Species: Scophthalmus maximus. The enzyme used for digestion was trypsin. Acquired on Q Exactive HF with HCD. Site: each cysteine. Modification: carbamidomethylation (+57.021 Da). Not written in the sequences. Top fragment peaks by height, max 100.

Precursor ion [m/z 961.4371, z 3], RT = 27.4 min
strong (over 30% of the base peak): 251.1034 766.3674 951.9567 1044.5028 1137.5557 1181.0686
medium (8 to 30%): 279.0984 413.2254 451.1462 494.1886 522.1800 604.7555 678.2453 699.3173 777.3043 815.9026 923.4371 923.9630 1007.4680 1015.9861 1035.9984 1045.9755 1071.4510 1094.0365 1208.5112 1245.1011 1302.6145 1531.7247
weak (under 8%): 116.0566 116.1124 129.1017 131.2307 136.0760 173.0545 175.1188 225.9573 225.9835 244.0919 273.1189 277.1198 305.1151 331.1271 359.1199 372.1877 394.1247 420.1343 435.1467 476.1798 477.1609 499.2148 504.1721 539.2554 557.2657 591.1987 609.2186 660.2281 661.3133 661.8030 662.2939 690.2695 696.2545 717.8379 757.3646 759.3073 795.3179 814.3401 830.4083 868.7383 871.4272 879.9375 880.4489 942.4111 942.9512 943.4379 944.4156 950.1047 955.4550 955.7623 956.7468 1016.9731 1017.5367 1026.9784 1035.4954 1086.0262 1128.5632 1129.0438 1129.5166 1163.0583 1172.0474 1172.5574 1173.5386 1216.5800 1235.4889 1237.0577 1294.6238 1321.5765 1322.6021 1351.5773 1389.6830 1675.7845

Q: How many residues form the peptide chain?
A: Number of residues: 28.

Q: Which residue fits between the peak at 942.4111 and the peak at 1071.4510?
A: It works out to 129.0399, which fits glutamate (E) (residue mass 129.0426).

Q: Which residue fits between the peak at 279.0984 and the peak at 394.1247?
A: Difference 115.0263, in line with aspartate (D) (residue mass 115.0269).

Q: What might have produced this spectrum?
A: {"DYDGASSVGQGSQVPLLHEQDGGGDHTR": "confident"}

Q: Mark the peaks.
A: 136.0760 = immonium Y, 173.0545 = int DG, 175.1188 = y1, 244.0919 = int QD, 251.1034 = a2, 273.1189 = int QGS, 279.0984 = b2, 331.1271 = int DGAS, 372.1877 = int SVGQ, 394.1247 = b3, 413.2254 = y3, 451.1462 = b4, 494.1886 = a5, 504.1721 = b5-H2O, 522.1800 = b5, 591.1987 = b6-H2O, 604.7555 = y11^2, 609.2186 = b6, 678.2453 = b7-H2O, 696.2545 = b7, 699.3173 = y7, 717.8379 = y13^2, 757.3646 = y14-H2O^2, 766.3674 = y14^2, 777.3043 = b8-H2O, 795.3179 = b8, 814.3401 = y8, 815.9026 = y15^2, 868.7383 = y26^3, 871.4272 = y16-NH3^2, 879.9375 = y16^2, 923.4371 = y17^2, 942.4111 = y9, 942.9512 = y18-H2O^2, 943.4379 = y18-NH3^2, 951.9567 = y18^2, 955.7623 = precursor-NH3^3, 1007.4680 = y19-NH3^2, 1015.9861 = y19^2, 1035.4954 = y20-H2O^2, 1035.9984 = y20-NH3^2, 1044.5028 = y20^2, 1071.4510 = y10, 1094.0365 = y21^2, 1128.5632 = y22-H2O^2, 1129.0438 = y22-NH3^2, 1137.5557 = y22^2, 1172.0474 = y23-H2O^2, 1172.5574 = y23-NH3^2, 1181.0686 = y23^2, 1208.5112 = y11, 1216.5800 = y24^2, 1235.4889 = b13-NH3, 1245.1011 = y25^2, 1302.6145 = y26^2, 1321.5765 = y12, 1351.5773 = b14, 1531.7247 = y14